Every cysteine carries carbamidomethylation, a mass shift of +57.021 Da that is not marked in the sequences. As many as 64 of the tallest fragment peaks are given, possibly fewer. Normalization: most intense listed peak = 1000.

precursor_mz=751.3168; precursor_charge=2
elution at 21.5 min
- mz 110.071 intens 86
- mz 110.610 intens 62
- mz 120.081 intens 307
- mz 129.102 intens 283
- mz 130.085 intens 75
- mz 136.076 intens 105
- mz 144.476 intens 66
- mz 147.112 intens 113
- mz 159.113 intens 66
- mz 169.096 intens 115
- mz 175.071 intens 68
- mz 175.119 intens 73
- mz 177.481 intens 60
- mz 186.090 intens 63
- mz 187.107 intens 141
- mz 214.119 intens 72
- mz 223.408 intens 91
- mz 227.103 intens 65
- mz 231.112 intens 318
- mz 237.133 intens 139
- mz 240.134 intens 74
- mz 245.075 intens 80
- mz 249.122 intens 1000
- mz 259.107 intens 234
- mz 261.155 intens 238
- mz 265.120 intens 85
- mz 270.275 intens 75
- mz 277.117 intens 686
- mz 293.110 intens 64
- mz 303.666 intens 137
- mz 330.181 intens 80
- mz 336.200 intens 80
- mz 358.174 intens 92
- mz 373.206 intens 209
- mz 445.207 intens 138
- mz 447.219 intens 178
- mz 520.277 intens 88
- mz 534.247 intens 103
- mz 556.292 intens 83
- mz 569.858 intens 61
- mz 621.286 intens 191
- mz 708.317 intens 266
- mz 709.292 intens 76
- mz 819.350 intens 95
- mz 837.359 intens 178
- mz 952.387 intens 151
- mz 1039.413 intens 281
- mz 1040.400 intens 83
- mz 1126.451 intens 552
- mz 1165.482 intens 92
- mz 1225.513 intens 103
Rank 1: EFVSSDESSSGENK (confidence 99%)
Mods: none
Molecular formula: C60H92N16O29
Monoisotopic mass: 1500.6216 Da
Mass error: -1.7 ppm
Explained intensity: 70%
Bonds covered: 11 of 13
Protein's organism: Homo sapiens
Measured neutral mass: 1500.619 Da
Order taken from the database: E1-F2, G11-E12
Peak identities:
120.081	F immonium
129.102	y1-H2O
130.085	y1-NH3
147.112	y1
159.113	int. VS-CO
169.096	int. VS-H2O
175.071	int. SS
187.107	int. VS
245.075	int. DE
249.122	a2
259.107	b2-H2O
261.155	y2
277.117	b2
358.174	b3-H2O
445.207	b4-H2O
447.219	y4
534.247	y5
621.286	y6
708.317	y7
819.350	y8-H2O
837.359	y8
952.387	y9
1039.413	y10
1126.451	y11
1225.513	y12

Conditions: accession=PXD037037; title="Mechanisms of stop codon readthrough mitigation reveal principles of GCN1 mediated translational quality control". The study's record names Caenorhabditis elegans and Homo sapiens. The proteins underwent trypsin digestion. Instrument and fragmentation method: Q Exactive HF, HCD.